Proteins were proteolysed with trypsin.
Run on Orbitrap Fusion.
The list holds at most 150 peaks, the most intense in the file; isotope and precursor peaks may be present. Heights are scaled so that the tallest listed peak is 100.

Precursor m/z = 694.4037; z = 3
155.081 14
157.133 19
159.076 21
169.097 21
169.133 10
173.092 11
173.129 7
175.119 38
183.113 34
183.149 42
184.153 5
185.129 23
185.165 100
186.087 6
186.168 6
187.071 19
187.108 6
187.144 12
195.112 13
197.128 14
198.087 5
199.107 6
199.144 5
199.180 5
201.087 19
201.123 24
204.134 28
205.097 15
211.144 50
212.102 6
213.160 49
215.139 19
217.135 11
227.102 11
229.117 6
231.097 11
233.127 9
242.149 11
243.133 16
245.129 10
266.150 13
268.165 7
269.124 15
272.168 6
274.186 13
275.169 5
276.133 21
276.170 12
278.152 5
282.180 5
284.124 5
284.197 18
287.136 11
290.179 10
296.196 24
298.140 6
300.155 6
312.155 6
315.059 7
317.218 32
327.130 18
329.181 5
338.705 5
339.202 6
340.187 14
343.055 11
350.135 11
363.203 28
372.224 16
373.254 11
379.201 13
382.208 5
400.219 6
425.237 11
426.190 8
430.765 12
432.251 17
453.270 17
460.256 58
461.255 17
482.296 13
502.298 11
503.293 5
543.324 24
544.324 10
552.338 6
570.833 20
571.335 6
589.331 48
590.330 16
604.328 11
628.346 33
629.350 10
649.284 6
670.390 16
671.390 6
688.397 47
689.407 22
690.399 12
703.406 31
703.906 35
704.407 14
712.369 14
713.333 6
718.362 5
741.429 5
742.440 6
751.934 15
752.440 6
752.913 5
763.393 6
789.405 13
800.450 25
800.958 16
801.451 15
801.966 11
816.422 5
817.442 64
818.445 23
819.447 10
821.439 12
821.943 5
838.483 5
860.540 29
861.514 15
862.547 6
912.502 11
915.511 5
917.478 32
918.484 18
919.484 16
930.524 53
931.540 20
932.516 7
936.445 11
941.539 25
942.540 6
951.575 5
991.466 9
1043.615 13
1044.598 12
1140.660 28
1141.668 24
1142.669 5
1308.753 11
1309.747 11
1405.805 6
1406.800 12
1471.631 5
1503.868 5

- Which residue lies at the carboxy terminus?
  Arginine (R)

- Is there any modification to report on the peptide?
  No, none.

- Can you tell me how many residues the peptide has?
  It has 20 residues.

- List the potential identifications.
  VTLPAPPPPAPLLEVSEVVR - 99%

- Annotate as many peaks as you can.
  [(175.119, "y1"), (274.186, "y2"), (373.254, "y3"), (502.298, "y4"), (589.331, "y5"), (688.397, "y6"), (817.442, "y7"), (930.524, "y8"), (1043.615, "y9"), (1140.660, "y10"), (570.833, "y10^2"), (1308.753, "y12"), (1405.805, "y13"), (703.406, "y13^2"), (751.934, "y14^2"), (800.450, "y15^2"), (201.123, "b2"), (482.296, "b5"), (941.539, "b10"), (670.390, "y6-H2O"), (400.219, "y7-H2O^2"), (183.113, "b2-H2O"), (296.196, "b3-H2O"), (173.129, "a2"), (266.150, "int(PAP)"), (282.180, "int(LPA)"), (363.203, "int(PAPP)"), (453.270, "int(PLLE)"), (460.256, "int(PAPPP)"), (552.338, "int(PLLEV)"), (461.255, "int(PAPPP) M+1"), (571.335, "y10^2 M+1"), (590.330, "y5 M+1"), (671.390, "y6-H2O M+1"), (703.906, "y13^2 M+1"), (704.407, "y13^2 M+2"), (752.440, "y14^2 M+1"), (800.958, "y15^2 M+1"), (818.445, "y7 M+1"), (819.447, "y7 M+2"), (942.540, "b10 M+1"), (1141.668, "y10 M+1"), (1142.669, "y10 M+2"), (1309.747, "y12 M+1")]

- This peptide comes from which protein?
  Peptide/opine/nickel uptake family ABC transporter, ATP-binding protein (SPO0098, Q5LWP9, Ruegeria pomeroyi), residues 256 to 275.

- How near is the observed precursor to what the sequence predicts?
  theoretical_mz=694.4050; error=-1.9 ppm.